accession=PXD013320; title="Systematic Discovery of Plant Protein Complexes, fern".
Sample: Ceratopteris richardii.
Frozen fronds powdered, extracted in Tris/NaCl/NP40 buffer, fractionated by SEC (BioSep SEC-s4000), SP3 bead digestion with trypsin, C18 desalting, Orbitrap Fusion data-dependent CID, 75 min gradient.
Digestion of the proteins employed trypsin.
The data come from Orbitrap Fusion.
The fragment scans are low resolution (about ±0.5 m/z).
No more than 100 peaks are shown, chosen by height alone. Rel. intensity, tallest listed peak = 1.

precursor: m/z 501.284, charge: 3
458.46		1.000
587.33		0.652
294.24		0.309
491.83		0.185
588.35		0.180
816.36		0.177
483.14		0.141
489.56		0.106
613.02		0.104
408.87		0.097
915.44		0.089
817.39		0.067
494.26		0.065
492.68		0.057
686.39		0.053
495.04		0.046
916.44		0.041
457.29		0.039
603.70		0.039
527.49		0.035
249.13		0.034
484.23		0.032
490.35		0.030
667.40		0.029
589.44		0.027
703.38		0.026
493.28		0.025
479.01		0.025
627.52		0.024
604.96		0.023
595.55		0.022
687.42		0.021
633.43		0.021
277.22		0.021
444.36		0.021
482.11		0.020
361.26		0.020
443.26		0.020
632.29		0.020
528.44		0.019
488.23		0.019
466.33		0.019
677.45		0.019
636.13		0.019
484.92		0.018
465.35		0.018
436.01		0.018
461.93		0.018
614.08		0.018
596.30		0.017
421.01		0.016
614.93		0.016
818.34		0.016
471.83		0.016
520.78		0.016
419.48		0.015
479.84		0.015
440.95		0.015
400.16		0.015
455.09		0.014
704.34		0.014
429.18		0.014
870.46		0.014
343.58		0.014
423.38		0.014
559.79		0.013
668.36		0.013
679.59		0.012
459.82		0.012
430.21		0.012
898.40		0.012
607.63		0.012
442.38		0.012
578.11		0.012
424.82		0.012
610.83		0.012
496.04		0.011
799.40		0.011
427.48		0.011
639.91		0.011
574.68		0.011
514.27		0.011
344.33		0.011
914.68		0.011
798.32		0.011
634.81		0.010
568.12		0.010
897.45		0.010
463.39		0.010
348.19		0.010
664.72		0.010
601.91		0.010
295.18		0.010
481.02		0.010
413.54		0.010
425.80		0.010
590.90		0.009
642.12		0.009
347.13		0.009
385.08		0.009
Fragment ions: 361.26 y3 +SVR | 587.33 y5 +PE | 294.24 y5++ | 686.39 y6 +V | 627.52 y12++ | 249.13 b2 +TF | 703.38 b7 | 816.36 b8 +L | 408.87 b8++ | 915.44 b9 +V | 458.46 b9++ | 588.35 y5 iso1 | 687.42 y6 iso1 | 704.34 b7 iso1 | 817.39 b8 iso1 | 916.44 b9 iso1
Possible peptides:
1) TFAQALALVPESVR, 0.99
Modified residues: none
Molecular formula: C68H112N18O20
Calculated monoisotopic mass: 1500.8300 Da
Observed mass: 1500.830 Da